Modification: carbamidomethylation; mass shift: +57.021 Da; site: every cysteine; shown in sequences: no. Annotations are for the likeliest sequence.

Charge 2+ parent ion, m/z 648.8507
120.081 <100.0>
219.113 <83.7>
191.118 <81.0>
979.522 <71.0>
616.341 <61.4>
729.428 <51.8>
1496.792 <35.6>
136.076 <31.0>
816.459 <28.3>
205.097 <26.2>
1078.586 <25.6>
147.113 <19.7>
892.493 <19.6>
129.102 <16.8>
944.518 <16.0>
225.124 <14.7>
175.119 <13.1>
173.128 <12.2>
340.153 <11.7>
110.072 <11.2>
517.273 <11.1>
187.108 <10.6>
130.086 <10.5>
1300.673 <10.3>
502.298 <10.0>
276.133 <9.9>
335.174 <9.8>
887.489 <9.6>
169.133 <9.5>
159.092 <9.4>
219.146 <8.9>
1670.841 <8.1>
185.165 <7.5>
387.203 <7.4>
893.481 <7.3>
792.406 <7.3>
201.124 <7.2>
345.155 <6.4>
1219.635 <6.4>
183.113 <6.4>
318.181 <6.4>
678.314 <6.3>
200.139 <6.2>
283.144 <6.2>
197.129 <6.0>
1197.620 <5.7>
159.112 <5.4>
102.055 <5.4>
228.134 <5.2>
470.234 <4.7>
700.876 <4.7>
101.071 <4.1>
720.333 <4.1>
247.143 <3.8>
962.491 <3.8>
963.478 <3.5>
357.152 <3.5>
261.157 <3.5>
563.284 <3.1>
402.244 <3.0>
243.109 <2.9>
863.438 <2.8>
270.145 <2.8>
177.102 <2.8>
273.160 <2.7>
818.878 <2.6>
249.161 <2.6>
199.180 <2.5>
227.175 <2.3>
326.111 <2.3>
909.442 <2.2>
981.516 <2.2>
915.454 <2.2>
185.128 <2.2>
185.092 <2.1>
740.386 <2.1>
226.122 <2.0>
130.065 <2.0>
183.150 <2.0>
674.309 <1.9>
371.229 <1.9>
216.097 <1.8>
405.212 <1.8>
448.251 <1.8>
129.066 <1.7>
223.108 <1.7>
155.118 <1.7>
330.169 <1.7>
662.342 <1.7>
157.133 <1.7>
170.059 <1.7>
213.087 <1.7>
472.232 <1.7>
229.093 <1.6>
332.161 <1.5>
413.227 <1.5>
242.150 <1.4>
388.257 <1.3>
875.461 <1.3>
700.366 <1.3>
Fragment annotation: 101.071 -> Imm-Q, 120.081 -> Imm-F, 129.102 -> y1-H2O, 130.086 -> y1-NH3, 136.076 -> Imm-Y, 147.113 -> y1, 159.112 -> internal VS-CO, 187.108 -> internal VS, 191.118 -> a2, 200.139 -> internal LN-CO, 219.113 -> b2, 228.134 -> internal LN, 229.093 -> internal NN, 242.150 -> internal QI, 243.109 -> internal NQ, 247.143 -> internal FV, 318.181 -> b3, 357.152 -> internal NNQ, 371.229 -> y3-NH3, 387.203 -> b4-H2O, 388.257 -> y3, 405.212 -> b4, 470.234 -> internal LNNQ, 502.298 -> y4, 616.341 -> y5, 729.428 -> y6, 875.461 -> y7-NH3, 892.493 -> y7, 909.442 -> b8, 962.491 -> y8-NH3, 979.522 -> y8, 1078.586 -> y9
Peptide call: AFVSYLNNQIK, 99%
Elemental formula: C60H93N15O17
Error: -0.4 ppm
Protein: protein disulfide-isomerase (Tb07.27M11.560, Q57WS0)
Position in protein: 134-144
Taxon: Trypanosoma brucei
Precursor neutral mass: 1295.687 Da
Stretches of unproven order: A1-F2, Q9-I10

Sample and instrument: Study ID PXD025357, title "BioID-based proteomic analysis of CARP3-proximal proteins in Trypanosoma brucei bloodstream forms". organism=Trypanosoma brucei. Sample details: material: cells; time: bloodstream form. Digestion: trypsin. Spectra were acquired on Q Exactive. Multiply charged fragments may be listed at their singly charged m/z, since the data were charge-deconvoluted.